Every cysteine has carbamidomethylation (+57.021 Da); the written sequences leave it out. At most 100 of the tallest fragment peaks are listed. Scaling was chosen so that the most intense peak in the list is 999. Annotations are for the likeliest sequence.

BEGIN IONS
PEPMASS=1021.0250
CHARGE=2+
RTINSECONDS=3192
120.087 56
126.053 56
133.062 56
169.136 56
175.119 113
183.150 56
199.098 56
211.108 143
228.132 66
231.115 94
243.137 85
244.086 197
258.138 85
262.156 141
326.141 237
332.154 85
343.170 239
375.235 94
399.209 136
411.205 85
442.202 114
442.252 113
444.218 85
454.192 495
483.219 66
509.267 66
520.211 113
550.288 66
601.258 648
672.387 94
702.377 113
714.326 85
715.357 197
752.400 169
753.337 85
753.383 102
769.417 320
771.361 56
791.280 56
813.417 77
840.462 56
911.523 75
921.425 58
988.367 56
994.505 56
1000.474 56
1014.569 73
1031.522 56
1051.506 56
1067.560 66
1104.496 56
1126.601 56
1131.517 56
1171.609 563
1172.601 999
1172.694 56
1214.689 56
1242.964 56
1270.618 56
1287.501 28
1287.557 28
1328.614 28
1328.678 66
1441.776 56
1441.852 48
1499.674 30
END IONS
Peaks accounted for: y1 = 175.12; y2 = 262.16; y7 = 769.42; y8 = 840.46; y11 = 1171.61; b2 = 211.11; b3 = 326.14; b4 = 454.19; b5 = 601.26; b7 = 771.36; y4-H2O = 444.22; y7-NH3 = 752.40
Assignment: (pyro)-QVDQFLGVPYAAPPLAESR
Assignment confidence: almost certain
PTMs: cyclisation to pyroglutamate on the N-terminus
Elemental formula: C94H141N23O28
Share of listed intensity explained: 37%
Backbone bonds with an ion: 10 of 18
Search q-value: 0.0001
From protein: Carboxylesterase type B domain-containing protein (G1SIU8)
Protein positions: 357-375
Order not shown by the fragments: Q1-V2, L6-G7, P9-A11, P13-E17

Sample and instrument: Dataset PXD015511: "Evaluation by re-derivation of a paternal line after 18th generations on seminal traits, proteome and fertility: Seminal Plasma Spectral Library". Species of origin: Oryctolagus cuniculus. The proteins underwent trypsin digestion. Spectrometer: TripleTOF 5600.